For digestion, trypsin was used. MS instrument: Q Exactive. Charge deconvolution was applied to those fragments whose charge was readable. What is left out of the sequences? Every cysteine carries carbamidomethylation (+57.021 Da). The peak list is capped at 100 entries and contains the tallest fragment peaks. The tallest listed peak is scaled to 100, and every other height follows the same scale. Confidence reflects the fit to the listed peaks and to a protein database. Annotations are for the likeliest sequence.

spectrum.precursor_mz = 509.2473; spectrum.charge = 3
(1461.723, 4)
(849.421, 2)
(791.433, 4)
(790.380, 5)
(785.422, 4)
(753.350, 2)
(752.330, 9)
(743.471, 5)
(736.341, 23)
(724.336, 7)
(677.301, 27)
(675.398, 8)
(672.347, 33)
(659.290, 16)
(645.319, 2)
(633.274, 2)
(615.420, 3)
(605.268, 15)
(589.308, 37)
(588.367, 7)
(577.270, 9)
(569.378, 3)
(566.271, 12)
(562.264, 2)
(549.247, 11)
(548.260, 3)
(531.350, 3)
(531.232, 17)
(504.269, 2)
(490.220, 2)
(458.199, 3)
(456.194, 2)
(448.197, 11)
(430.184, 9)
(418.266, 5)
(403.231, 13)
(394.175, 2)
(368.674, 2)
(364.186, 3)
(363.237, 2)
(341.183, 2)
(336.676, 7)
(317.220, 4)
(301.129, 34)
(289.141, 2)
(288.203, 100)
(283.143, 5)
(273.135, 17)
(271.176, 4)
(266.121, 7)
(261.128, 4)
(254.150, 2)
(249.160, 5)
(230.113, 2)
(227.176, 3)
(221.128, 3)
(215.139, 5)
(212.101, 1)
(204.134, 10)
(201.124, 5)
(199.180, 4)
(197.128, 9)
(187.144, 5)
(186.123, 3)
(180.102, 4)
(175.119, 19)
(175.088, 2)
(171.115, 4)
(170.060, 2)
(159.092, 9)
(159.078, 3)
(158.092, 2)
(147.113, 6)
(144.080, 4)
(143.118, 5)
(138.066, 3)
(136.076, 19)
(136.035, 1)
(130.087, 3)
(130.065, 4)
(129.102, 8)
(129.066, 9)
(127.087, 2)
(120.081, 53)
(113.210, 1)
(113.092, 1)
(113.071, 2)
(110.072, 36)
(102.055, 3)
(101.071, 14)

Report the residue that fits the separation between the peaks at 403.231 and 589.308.
A difference of 186.077 is observed; it matches tryptophan (W), residue mass 186.079.

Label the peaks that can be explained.
mz,ion
175.12,y1 +R
288.20,y2 +L
403.23,y3 +D
589.31,y4 +W
736.34,y5 +M[Oxidation]
368.67,y5 2+
849.42,y6 +I
301.13,b2 +HY
448.20,b3 +F
549.25,b4 +T
677.30,b5 +Q
790.38,b6 +I
562.26,b8 2+ +M[Oxidation]W
158.09,y1-NH3
271.18,y2-NH3
672.35,y5-CH4SO
336.68,y5-CH4SO 2+
430.18,b3-H2O
531.23,b4-H2O
266.12,b4-H2O 2+
659.29,b5-H2O
273.14,a2
212.10,int(TQ-H2O)
230.11,int(TQ)
261.13,int(IM[Oxidation])
101.07,Q immonium
110.07,H immonium
120.08,F immonium
136.08,Y immonium
159.09,W immonium

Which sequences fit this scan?
HYFTQIM[Oxidation]WDLR (very high, 99%)

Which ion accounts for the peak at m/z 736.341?
m/z 736.341 corresponds to y5, i.e. the last 5 residues (MWDLR), charge 1+.